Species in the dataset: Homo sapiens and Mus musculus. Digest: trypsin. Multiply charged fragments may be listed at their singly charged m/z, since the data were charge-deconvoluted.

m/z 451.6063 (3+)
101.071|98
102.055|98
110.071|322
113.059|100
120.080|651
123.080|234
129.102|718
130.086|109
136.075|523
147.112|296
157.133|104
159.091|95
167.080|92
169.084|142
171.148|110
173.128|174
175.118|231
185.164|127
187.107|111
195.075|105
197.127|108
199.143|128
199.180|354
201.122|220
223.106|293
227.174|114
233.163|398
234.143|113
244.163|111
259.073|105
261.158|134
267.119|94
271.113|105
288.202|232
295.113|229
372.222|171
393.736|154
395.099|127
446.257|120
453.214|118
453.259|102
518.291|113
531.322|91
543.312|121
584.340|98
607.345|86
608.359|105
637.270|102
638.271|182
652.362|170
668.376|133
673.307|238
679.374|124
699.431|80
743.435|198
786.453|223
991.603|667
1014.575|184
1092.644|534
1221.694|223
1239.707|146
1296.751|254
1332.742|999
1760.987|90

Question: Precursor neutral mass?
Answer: It comes to 1351.797 Da, via (m/z − 1.00728) × 3.

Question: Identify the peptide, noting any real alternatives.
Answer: IFTPLLHKIDR
Confidence: 99%

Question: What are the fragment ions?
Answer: H immonium = 110.07, F immonium = 120.08, y1+ = 175.12, a2+ = 233.16, b2+ = 261.16, y4+ = 531.32, y5+ = 668.38, y8+ = 991.60, y9+ = 1092.64, y10-H2O+ = 1221.69, y10+ = 1239.71

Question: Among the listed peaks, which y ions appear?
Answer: y1, y4, y5, y8, y9 and y10.

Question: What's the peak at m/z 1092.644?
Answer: m/z 1092.644 represents y9+, namely the last 9 residues (TPLLHKIDR), charge 1+.

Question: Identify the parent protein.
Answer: Glucose-6-phosphate 1-dehydrogenase X (G6pdx, Q00612, Mus musculus), residues 464 to 474.